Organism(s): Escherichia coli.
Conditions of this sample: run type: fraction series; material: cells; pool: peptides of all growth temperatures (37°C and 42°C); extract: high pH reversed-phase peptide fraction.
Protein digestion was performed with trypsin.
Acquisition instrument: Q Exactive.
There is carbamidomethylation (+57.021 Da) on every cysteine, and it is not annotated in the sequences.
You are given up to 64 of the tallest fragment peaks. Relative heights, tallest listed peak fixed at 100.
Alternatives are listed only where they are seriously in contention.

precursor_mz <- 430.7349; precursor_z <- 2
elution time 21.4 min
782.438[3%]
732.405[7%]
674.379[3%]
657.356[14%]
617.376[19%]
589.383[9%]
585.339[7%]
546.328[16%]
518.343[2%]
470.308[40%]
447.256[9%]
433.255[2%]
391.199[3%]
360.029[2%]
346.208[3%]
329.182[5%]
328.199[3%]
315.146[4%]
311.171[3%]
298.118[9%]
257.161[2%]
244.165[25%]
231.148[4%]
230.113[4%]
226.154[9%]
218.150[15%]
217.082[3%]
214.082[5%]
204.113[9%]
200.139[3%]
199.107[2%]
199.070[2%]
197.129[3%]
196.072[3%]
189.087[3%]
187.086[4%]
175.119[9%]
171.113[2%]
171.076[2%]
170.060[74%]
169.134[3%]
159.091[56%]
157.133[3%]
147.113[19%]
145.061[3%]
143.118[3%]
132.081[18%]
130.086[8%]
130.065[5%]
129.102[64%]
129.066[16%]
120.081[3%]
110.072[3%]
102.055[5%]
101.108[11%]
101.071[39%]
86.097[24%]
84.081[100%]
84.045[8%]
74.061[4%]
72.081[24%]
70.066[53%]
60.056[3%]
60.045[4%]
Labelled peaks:
147.11,y1
218.15,y2
346.21,y3
447.26,y4
546.33,y5
674.38,y6
315.15,b2
129.10,y1-H2O
130.09,y1-NH3
200.14,y2-H2O
328.20,y3-H2O
329.18,y3-NH3
657.36,y6-NH3
298.12,b2-NH3
72.08,imm(V)
74.06,imm(T)
84.05,imm(Q-NH3)
84.08,imm(K-NH3)
101.07,imm(Q)
101.11,imm(K)
159.09,imm(W)
Rank 1: WQVTQAK, 99%
PTMs: none | Calculated mass: 859.4552 Da | Precursor mass error: +0.1 ppm | Matched intensity: 51% | Bonds covered: 6 of 6 | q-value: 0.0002 | Organism: Escherichia coli | Measured neutral mass: 859.455 Da
Probably mixed in: KFDPVVR (2+), giving y1 175.12, b3 391.20, y4 470.31, y5 585.34, y6 732.41